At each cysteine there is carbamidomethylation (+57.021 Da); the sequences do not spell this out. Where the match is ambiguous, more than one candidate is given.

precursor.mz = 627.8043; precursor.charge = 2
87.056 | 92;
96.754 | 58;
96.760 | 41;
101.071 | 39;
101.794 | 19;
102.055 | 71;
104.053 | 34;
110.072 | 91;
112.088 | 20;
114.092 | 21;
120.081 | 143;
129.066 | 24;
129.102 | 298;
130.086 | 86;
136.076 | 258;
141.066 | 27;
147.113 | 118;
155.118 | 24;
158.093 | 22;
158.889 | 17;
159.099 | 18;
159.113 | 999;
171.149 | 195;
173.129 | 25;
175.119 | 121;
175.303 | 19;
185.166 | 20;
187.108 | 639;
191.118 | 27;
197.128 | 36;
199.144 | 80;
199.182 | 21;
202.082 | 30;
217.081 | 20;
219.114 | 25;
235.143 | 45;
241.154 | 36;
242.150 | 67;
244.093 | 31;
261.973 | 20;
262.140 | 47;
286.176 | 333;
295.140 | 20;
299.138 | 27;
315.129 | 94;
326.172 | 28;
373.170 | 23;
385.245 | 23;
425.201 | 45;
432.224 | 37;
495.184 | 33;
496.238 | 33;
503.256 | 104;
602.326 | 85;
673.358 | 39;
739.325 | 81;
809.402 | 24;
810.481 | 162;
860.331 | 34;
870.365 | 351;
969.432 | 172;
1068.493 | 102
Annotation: {"147.113": "y1", "262.140": "y2", "425.201": "y3", "496.238": "y4", "739.325": "y6", "870.365": "y7", "969.432": "y8", "1068.493": "y9", "187.108": "b2", "286.176": "b3", "385.245": "b4", "129.102": "y1-H2O", "130.086": "y1-NH3", "159.113": "a2", "171.149": "internal VV-CO", "199.144": "internal VV", "244.093": "internal NE", "315.129": "internal NEA", "87.056": "immonium N", "102.055": "immonium E", "104.053": "immonium M", "136.076": "immonium Y"}
Candidate: SVVVMNEAYDK (almost certain)
Elemental formula: C54H87N13O19S; Calculated monoisotopic mass: 1253.5962 Da; Precursor error: -1.7 ppm; Matched intensity: 71%; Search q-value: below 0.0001; Protein match: Proteasome subunit beta (TRIADDRAFT_50465, B3S239); Protein positions: 24-34; Measured neutral mass: 1253.594 Da; Residues whose order the peaks leave open: S1-V2, N6-E7

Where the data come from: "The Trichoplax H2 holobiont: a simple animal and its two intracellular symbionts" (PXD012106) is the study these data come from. This one is from Trichoplax sp. H2. Experimental condition: material: whole animals. The peptides result from digestion with trypsin. Run on Q Exactive, fragmented with HCD.